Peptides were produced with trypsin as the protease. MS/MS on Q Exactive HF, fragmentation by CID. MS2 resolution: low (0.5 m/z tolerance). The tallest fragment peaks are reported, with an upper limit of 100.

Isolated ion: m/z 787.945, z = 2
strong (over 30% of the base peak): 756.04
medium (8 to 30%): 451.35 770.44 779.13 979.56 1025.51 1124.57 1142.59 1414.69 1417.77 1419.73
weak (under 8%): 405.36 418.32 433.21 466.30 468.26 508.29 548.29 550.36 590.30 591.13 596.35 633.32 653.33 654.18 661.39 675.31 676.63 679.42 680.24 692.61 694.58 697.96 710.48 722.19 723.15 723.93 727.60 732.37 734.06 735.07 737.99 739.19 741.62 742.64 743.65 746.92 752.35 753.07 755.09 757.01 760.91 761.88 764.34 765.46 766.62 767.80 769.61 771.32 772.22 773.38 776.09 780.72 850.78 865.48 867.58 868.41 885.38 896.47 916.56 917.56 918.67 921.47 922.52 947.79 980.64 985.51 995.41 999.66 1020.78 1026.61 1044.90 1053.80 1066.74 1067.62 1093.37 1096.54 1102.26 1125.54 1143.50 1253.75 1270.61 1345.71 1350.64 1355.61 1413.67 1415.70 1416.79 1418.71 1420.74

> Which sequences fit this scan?
[TMTpro]-QYGGWEVK[TMTpro] (very strong)

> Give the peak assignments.
451.35 [y1] | 550.36 [y2] | 596.35 [b2] | 653.33 [b3] | 661.39 [y3-H2O] | 679.42 [y3] | 710.48 [b4] | 779.13 [parent-H2O(2+)] | 865.48 [y4] | 896.47 [b5] | 922.52 [y5] | 979.56 [y6] | 980.64 [y6 M+1] | 1025.51 [b6] | 1026.61 [b6 M+1] | 1124.57 [b7] | 1142.59 [y7] | 1143.50 [y7 M+1]

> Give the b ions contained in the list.
b2, b3, b4, b5, b6 and b7.